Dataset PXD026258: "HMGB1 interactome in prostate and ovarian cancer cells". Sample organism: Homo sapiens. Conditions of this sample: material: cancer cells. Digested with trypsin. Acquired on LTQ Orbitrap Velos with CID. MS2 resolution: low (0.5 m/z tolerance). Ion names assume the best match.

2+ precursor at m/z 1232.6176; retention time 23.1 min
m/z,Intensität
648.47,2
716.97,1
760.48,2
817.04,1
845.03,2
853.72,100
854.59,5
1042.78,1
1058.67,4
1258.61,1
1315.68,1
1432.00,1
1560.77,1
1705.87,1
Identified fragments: -
Top candidate: unidentified